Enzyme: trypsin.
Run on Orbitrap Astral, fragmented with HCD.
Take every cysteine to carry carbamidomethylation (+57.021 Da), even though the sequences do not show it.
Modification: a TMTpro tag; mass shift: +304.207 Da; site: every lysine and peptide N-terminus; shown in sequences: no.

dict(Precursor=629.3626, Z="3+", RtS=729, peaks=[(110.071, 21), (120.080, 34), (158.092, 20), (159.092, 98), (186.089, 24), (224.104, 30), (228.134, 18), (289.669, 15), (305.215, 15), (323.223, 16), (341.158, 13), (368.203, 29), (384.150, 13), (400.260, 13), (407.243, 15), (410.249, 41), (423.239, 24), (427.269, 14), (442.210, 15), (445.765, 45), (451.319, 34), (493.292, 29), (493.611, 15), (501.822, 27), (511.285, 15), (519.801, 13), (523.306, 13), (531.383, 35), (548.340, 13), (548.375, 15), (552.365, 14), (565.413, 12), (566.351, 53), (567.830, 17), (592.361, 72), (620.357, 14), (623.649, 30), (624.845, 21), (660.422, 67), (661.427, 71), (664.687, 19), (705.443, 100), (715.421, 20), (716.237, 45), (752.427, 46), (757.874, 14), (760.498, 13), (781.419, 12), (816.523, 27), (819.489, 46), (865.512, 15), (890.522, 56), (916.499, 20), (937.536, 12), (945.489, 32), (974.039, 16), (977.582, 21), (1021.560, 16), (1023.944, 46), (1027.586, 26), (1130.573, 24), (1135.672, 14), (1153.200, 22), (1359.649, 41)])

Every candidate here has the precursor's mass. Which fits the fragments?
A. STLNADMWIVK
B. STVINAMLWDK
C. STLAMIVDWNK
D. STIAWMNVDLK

Which one? B, STVINAMLWDK.

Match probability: 0.99
Fragment assignments: y1 = 451.319; y2 = 566.351; y3 = 752.427; y4 = 865.512; b2 = 493.292; b3 = 592.361; b4 = 705.443; b5 = 819.489; b6 = 890.522; b7 = 1021.560; y2-H2O = 548.340; y3-NH3²⁺ = 368.203; Imm-W = 159.092; tag ion = 305.215